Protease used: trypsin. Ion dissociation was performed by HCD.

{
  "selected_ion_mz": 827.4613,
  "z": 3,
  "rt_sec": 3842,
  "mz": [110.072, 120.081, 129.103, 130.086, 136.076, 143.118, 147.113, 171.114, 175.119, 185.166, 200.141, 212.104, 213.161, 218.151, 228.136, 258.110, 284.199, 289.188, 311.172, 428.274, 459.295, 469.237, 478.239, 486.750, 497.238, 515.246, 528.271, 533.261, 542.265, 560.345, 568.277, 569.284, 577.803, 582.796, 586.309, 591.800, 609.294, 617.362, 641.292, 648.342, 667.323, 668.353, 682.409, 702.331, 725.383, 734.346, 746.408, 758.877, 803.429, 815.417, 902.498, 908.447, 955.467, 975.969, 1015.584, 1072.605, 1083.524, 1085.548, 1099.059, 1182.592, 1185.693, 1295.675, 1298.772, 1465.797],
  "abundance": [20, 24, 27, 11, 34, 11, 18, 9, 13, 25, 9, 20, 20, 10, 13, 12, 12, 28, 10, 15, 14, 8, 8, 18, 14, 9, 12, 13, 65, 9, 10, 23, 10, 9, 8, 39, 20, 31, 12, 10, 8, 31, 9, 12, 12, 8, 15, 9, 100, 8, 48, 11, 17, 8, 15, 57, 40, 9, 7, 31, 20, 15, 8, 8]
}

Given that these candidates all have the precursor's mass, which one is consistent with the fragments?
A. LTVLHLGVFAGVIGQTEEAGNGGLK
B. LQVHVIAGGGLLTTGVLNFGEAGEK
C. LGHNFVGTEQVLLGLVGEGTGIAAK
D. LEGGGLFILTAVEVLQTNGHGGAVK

(C)

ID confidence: 90%
Fragment ions:
m/z 803.429: y9
m/z 542.265: b10++
m/z 1072.605: y12
m/z 902.498: y10
m/z 1083.524: b10
m/z 591.800: b11++
m/z 668.353: b6
m/z 617.362: y7
m/z 1182.592: b11
m/z 289.188: y3
m/z 129.103: y1-H2O
m/z 185.166: int VL-CO
m/z 120.081: Imm-F
m/z 569.284: b5
m/z 110.072: Imm-H
m/z 213.161: int VL
m/z 1185.693: y13
m/z 147.113: y1
m/z 955.467: b9
m/z 1015.584: y11
m/z 746.408: y8
m/z 1295.675: b12
m/z 459.295: y5
m/z 533.261: b10-H2O++
m/z 228.136: int QV
m/z 284.199: int LLG
m/z 258.110: int EQ
m/z 725.383: b7
m/z 130.086: y1-NH3
m/z 143.118: a2
m/z 648.342: b12++
m/z 218.151: y2
m/z 582.796: b11-H2O++
m/z 560.345: y6
m/z 171.114: b2
m/z 200.141: y2-H2O
m/z 478.239: b9++
m/z 1465.797: b14
m/z 1298.772: y14
m/z 469.237: b9-H2O++